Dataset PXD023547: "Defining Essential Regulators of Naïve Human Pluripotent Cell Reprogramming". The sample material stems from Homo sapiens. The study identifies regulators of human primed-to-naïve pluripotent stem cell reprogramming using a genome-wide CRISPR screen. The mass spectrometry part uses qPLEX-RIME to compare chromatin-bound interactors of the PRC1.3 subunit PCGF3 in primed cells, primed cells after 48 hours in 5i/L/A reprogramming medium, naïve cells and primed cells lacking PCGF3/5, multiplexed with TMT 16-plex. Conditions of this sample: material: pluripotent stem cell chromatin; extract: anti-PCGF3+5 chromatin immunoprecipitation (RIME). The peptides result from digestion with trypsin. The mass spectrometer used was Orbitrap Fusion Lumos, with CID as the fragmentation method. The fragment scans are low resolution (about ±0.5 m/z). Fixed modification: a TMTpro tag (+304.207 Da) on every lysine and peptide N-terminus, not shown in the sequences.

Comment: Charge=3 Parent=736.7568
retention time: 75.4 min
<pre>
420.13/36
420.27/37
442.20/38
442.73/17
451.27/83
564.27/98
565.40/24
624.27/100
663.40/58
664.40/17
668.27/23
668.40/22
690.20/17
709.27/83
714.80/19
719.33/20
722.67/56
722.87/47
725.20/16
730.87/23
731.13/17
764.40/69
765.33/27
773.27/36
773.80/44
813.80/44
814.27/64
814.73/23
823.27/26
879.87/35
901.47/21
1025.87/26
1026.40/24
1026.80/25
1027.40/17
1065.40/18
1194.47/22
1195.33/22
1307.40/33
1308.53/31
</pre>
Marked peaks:
451.27	y1
564.27	y2
663.40	y3
764.40	y4
901.47	y5
420.27	y8^3
1065.40	b7
1194.47	b8
722.67	b10^2
773.80	b11^2
823.27	b12^2
879.87	b13^2
813.80	b12-18^2
730.87	parent-18^3
565.40	y2 iso1
664.40	y3 iso1
765.33	y4 iso1
Call: NLSTVMDEIHTVLK [very high]
Modifications: only the fixed ones
Molecular formula: C85[13C]14H168N20[15N]4O29S
Matched intensity: 48%
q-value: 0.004
Precursor neutral mass: 2207.249 Da